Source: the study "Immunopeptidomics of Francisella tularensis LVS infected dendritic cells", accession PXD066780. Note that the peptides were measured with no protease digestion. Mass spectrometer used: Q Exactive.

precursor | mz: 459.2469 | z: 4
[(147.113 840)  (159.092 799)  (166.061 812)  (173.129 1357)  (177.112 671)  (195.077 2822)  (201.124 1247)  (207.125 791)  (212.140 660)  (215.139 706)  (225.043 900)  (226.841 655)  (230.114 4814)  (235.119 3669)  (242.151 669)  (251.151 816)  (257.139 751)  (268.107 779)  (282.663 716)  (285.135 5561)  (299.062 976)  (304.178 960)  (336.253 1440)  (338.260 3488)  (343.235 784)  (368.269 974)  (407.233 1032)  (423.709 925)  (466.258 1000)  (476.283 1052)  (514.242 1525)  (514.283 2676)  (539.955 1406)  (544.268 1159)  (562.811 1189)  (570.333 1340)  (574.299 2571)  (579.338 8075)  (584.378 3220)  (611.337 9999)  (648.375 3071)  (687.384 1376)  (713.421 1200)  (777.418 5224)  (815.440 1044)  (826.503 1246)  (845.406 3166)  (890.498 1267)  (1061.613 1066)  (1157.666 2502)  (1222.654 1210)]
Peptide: VTQFHPPHIEIQM[Oxidation]LK [secure, 99%]
Mods: oxidation on M13; Theoretical neutral mass: 1832.9607 Da; Share of listed intensity explained: 51%; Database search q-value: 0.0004; Observed mass: 1832.958 Da; Order not fixed by the main ion series: V1-T2, Q3-H5, I11-Q12, M13-L14
Peak assignments:
ion	m/z
y_1	147.113
a_2	173.129
b_2	201.124
y_3-CH4SO	343.235
y_3	407.233
internal TQFH	514.242
y_8^2+	514.283
y_9^2+	562.811
internal PPHIE	574.299
y_10-CH4SO^2+	579.338
y_5-CH4SO	584.378
y_10^2+	611.337
y_5	648.375
internal PPHIEI	687.384
y_6-CH4SO	713.421
y_6	777.418
y_7-CH4SO	826.503
y_7	890.498
y_10-CH4SO	1157.666